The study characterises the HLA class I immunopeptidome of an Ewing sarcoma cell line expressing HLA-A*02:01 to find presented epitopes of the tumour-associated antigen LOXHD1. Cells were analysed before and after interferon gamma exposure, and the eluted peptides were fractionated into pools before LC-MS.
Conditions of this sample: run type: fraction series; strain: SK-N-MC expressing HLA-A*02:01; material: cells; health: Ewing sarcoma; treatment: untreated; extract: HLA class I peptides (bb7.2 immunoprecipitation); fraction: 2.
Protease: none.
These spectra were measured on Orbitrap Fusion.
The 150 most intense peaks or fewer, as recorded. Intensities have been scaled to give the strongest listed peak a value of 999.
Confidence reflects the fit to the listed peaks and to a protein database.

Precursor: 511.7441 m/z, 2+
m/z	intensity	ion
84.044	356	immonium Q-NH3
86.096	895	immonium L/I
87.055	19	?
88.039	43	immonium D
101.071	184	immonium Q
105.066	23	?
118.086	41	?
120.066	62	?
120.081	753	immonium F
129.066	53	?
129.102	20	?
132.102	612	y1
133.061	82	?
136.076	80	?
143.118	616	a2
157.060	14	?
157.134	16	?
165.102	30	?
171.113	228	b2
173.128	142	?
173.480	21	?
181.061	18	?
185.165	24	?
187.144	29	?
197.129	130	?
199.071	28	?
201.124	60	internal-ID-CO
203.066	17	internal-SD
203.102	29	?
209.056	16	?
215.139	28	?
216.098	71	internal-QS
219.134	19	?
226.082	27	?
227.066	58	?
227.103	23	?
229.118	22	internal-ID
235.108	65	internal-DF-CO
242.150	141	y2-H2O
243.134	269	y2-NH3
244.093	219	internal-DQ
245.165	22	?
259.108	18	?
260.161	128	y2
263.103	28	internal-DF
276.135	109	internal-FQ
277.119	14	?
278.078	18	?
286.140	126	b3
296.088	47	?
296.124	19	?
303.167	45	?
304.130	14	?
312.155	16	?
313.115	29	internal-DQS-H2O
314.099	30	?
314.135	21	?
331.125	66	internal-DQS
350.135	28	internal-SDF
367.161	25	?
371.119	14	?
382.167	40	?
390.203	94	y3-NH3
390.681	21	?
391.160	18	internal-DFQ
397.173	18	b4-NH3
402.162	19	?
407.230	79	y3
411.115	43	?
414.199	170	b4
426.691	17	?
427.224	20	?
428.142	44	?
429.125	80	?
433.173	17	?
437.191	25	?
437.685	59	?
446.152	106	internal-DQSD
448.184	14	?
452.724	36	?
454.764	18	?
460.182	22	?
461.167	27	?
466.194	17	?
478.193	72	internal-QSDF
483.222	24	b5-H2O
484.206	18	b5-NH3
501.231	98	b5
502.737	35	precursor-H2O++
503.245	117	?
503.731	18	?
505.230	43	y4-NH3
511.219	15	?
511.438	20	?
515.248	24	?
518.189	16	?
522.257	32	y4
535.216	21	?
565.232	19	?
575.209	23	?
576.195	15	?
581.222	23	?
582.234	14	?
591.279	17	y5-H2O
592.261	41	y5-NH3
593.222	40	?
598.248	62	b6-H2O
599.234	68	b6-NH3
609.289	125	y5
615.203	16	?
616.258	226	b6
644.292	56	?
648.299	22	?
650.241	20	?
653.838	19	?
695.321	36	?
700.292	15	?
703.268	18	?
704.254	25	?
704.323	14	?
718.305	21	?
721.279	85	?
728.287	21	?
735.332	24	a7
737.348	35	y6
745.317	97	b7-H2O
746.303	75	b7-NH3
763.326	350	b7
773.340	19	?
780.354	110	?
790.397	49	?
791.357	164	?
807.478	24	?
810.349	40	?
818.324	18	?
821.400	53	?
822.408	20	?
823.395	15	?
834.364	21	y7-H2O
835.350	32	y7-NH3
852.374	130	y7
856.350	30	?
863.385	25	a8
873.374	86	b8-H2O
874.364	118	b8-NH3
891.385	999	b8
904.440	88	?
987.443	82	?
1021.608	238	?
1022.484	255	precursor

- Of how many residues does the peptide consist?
  Residue count: 9.

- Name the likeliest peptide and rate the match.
  GIDQSDFQL - very strong

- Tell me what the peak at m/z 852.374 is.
  m/z: 852.374 | Ion: y7 | Description: the last 7 residues (DQSDFQL), charge 1+

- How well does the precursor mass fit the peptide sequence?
  That is an error of +2.0 ppm, since the calculated m/z is 511.7431.

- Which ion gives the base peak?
  You are looking at b8 at m/z 891.385, which corresponds to the first 8 residues (GIDQSDFQ), charge 1+.

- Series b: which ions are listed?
  b2, b3, b4, b5, b6, b7 and b8.